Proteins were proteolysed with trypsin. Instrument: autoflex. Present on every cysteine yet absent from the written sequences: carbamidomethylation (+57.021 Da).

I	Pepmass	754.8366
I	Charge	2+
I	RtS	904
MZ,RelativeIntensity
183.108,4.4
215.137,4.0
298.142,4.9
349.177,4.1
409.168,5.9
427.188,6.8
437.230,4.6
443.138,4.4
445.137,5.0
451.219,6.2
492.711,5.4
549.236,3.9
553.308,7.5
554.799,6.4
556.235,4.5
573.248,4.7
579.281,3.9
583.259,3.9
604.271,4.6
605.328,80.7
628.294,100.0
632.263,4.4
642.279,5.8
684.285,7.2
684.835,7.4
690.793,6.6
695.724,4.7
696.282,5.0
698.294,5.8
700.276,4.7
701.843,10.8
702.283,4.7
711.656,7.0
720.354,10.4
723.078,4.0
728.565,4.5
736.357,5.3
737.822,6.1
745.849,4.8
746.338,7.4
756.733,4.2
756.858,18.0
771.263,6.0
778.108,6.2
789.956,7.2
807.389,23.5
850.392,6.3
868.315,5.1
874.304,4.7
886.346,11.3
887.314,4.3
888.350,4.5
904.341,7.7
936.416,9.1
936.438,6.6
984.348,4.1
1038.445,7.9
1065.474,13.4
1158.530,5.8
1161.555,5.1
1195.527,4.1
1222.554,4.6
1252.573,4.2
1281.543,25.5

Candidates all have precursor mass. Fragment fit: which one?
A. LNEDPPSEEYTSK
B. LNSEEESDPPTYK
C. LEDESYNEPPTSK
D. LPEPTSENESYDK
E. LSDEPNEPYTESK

B
Matches (b and y ions) = 2 for A, 10 for B, 1 for C, 1 for D and 1 for E.

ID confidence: 99%
Ion assignments: y5 = 605.328; y11 = 1281.543; y7 = 807.389; y9 = 1065.474; b8-H2O = 886.346; y6 = 720.354; b8 = 904.341; precursor-NH3^2 = 746.338; b6-H2O = 684.285; b4-NH3 = 427.188; y8 = 936.438; y12^2 = 698.294; b3-NH3 = 298.142; precursor-H2O^2 = 745.849; b6 = 702.283; b5 = 573.248; b5-NH3 = 556.235; y11-H2O^2 = 632.263; b8-NH3 = 887.314